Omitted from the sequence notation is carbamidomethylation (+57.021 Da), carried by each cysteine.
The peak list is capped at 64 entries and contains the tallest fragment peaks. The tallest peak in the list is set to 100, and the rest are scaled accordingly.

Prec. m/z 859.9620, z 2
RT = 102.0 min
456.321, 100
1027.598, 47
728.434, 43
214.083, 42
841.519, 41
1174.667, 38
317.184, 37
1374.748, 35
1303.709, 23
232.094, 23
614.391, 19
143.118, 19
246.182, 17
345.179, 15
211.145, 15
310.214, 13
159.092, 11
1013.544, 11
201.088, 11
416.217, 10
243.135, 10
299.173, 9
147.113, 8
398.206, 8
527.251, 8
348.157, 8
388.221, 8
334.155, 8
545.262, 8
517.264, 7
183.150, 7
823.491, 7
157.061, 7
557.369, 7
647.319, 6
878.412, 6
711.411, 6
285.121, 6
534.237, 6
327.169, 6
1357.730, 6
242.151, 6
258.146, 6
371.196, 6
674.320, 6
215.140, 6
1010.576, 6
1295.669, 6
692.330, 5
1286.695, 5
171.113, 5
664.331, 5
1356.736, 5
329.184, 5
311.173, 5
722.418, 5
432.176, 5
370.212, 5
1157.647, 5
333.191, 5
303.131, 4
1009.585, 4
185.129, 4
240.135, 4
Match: SSGIAEFWINGTPLVK, confident
Formula: C80H123N19O23
Precursor error: +3.2 ppm
Cleavages seen: 12 of 15
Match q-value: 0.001
From protein: Serum amyloid P-component (APCS, P02743)
Measured neutral mass: 1717.909 Da
Termini: one end was not made by the enzyme
Order not fixed by the main ion series: S1-G3, P13-L14
Matched peaks: int(GI-28) at 143.12; y1 at 147.11; b2-18 at 157.06; imm W at 159.09; int(GI) at 171.11; int(PL-28) at 183.15; int(IA) at 185.13; int(AE) at 201.09; int(PL) at 211.15; b3-18 at 214.08; b3 at 232.09; int(SGI-18) at 240.14; int(GIA) at 242.15; y2 at 246.18; int(SGI) at 258.15; int(PLV) at 310.21; a4 at 317.18; b4-18 at 327.17; int(SGIA) at 329.18; int(FW) at 334.16; b4 at 345.18; int(AEF) at 348.16; int(GIAE) at 371.20; a5 at 388.22; b5-18 at 398.21; b5 at 416.22; y4 at 456.32; a6 at 517.26; b6-18 at 527.25; int(AEFW) at 534.24; b6 at 545.26; y5 at 557.37; y6 at 614.39; a7 at 664.33; b7-18 at 674.32; b7 at 692.33; y7-17 at 711.41; y7 at 728.43; y8 at 841.52; b8 at 878.41; y9-18 at 1009.59; y9-17 at 1010.58; y9 at 1027.60; y10-17 at 1157.65; y10 at 1174.67; y11-17 at 1286.70; y11 at 1303.71; y12-18 at 1356.74; y12-17 at 1357.73; y12 at 1374.75

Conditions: The sample originates from Homo sapiens. Cleavage enzyme: trypsin. The mass spectrometer used was Orbitrap Fusion Lumos, with HCD as the fragmentation method.